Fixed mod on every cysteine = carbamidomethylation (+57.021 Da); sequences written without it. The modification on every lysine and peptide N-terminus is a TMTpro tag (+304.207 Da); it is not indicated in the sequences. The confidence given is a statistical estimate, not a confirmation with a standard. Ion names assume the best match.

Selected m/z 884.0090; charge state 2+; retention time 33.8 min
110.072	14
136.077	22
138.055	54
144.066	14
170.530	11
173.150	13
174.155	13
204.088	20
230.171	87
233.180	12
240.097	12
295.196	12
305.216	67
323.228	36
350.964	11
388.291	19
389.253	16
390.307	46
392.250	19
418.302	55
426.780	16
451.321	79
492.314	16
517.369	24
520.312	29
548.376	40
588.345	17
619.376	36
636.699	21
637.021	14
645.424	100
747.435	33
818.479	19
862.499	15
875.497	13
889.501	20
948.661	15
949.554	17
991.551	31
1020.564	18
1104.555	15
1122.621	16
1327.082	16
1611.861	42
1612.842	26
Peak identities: 451.321 y1, 862.499 y4, 1020.564 y6, 392.250 b1, 520.312 b2, 619.376 b3, 747.435 b4, 818.479 b5, 492.314 a2, 875.497 precursor-NH3^2+, 136.077 immonium Y, 305.216 intact tag
Candidates:
#1 SQVQASYTFK	highly likely, 90%
Modified residues: only the fixed ones | Chemical formula: C68[13C]14H129N15[15N]4O23 | Precursor error: +9.9 ppm | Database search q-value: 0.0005 | Order not shown by the fragments: Y7-F9

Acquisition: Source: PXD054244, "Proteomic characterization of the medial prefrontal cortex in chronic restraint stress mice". The sample was sourced from Mus musculus. Conditions of this sample: material: medial prefrontal cortex. Cleaved with trypsin. The mass spectrometer was Orbitrap Fusion Lumos.